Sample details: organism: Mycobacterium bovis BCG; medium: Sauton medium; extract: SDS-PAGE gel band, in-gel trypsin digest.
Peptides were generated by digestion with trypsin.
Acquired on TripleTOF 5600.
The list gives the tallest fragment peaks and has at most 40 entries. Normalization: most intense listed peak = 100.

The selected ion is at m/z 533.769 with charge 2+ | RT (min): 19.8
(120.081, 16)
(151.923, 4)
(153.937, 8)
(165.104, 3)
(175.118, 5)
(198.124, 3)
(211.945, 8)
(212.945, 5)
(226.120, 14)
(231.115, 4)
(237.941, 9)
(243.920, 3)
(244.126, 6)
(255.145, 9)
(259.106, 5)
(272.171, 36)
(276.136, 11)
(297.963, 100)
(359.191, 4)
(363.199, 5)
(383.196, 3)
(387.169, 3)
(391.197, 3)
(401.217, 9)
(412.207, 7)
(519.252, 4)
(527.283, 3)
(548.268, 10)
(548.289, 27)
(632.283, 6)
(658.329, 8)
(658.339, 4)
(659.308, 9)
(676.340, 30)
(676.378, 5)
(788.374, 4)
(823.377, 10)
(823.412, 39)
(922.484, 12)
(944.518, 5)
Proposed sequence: GSVFQFEPR
Confidence: 99%
Chemical formula: C49H71N13O14 | Bonds covered: 7 of 8 | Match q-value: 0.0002 | Residues whose order the peaks leave open: G1-S2
Labelled peaks:
imm. F: 120.08
y(1): 175.12
b(3)-H2O: 226.12
b(3): 244.13
y(2)-NH3: 255.15
y(2): 272.17
int. FQ: 276.14
a(4): 363.20
b(4): 391.20
y(3): 401.22
y(6)^2+: 412.21
b(5): 519.25
y(4): 548.29
y(5)-H2O: 658.33
y(5)-NH3: 659.31
y(5): 676.34
y(6): 823.41
y(7): 922.48